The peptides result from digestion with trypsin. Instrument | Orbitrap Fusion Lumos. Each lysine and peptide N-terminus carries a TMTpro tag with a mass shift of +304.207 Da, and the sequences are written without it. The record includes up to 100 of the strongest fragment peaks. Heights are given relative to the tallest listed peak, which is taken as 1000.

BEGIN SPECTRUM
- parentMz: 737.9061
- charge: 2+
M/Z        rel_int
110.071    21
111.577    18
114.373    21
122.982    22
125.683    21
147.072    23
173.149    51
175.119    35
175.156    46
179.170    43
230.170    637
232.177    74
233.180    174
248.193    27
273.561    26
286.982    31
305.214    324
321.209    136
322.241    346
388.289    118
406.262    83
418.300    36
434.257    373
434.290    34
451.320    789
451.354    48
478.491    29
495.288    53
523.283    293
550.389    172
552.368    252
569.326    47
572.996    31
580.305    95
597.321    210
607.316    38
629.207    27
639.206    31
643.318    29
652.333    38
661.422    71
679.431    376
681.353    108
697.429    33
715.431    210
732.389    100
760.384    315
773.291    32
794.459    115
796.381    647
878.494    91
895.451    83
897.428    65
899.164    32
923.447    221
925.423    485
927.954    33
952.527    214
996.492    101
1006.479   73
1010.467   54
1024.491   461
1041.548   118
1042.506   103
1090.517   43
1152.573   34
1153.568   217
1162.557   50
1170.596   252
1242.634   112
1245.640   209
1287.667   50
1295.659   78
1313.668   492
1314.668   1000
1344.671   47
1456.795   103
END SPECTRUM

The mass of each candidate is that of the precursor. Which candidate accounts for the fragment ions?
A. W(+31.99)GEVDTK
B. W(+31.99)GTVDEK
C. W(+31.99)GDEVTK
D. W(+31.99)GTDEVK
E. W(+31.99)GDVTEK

Answer: D

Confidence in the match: strong
Explained peaks: 305.21 -> intact tag, 434.29 -> y1-NH3, 451.32 -> y1, 495.29 -> a1, 523.28 -> b1, 550.39 -> y2, 580.31 -> b2, 661.42 -> y3-H2O, 679.43 -> y3, 681.35 -> b3, 794.46 -> y4, 796.38 -> b4, 897.43 -> a5, 925.42 -> b5, 952.53 -> y6, 996.49 -> a6, 1006.48 -> b6-H2O, 1024.49 -> b6